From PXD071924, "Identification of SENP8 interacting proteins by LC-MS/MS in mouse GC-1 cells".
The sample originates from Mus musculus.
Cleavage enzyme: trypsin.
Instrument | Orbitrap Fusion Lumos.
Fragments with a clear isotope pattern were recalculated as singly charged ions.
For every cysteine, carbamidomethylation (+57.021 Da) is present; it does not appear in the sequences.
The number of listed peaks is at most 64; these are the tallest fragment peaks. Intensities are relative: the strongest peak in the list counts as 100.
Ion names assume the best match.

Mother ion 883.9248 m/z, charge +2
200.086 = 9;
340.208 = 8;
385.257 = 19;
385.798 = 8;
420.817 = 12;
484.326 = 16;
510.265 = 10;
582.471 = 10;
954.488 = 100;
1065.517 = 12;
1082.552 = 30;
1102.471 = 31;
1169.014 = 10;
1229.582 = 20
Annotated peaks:
y3 +PIR: 385.257
y4 +V: 484.326
y8: 954.488
y9 +Q: 1082.552
y10 +M(ox): 1229.582
y9-NH3: 1065.517
Interpretation: YGFGLM(ox)QPEEDVPIR
Chance of being right: 90%
Mods: oxidation on M6 | Chemical formula: C79H119N19O25S | Theoretical neutral mass: 1765.8345 Da | Precursor error: +0.3 ppm | Share of listed intensity explained: 67% | Backbone bonds with an ion: 5 of 14 | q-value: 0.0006 | Protein: Prostacyclin synthase (Ptgis, O35074) | Position in protein: 482-496 | Protein's organism: Mus musculus | Order not shown by the fragments: Y1-L5, P8-D11, P13-R15